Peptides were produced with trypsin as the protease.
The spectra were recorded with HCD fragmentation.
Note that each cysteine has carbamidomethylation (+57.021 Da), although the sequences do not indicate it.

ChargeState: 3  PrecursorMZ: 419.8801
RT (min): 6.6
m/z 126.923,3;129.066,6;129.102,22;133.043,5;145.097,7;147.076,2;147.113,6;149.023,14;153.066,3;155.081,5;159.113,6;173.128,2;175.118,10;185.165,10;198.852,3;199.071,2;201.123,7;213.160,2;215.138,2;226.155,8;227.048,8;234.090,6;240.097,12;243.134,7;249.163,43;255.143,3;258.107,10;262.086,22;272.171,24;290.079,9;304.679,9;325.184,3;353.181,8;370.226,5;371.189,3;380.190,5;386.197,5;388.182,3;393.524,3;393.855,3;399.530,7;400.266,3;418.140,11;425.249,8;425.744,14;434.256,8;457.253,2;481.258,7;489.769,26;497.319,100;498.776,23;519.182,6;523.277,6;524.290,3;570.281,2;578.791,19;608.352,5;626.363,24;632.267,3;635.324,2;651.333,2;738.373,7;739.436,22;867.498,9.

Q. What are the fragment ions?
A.
175.118 y1
272.171 y2
400.266 y3
497.319 y4
249.163 y4^2+
626.363 y5
739.436 y6
370.226 y6^2+
867.498 y7
434.256 y7^2+
498.776 y8^2+
578.791 y9^2+
386.197 y9^3+
262.086 b2
519.182 b4
632.267 b5
255.143 y2-NH3
608.352 y5-H2O
304.679 y5-H2O^2+
425.249 y7-H2O^2+
425.744 y7-NH3^2+
489.769 y8-H2O^2+
570.281 y9-NH3^2+
234.090 a2
215.138 internal-LE-CO
226.155 internal-PK
240.097 internal-EQ-H2O
243.134 internal-LE
258.107 internal-EQ
290.079 internal-CE
353.181 internal-EQL-H2O
371.189 internal-EQL
418.140 internal-CEQ
133.043 C(cam) immonium

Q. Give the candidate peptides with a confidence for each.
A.
#1 TCEQLEPKPR	very high